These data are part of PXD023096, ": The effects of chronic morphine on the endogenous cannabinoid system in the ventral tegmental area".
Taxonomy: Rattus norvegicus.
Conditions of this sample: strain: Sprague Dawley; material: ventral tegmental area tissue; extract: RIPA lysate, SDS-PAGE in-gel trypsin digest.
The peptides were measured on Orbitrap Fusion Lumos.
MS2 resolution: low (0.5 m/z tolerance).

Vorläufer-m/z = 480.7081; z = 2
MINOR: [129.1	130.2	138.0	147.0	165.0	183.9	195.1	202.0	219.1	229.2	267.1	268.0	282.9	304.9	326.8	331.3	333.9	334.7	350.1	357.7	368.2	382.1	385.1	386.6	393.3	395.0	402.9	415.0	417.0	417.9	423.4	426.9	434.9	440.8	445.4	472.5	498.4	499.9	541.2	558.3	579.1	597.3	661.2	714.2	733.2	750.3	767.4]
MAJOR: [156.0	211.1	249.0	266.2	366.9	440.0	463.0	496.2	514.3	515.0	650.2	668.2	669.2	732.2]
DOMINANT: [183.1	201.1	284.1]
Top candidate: EVAM(+15.99)DDHK, 0.80; else EVSMDDHK, 0.20
Precursor neutral mass: 959.402 Da
Fragment annotation for the leading candidate: a2 201.1, y2 284.1, y6 732.2, y4 514.3, y4-H2O 496.2, b2-H2O 211.1, y6(2+) 366.9, y1 147.0, y6 isotope 733.2, y1-H2O 129.1, y5 661.2, b2 229.2, y3-NH3 382.1, y5(2+) 331.3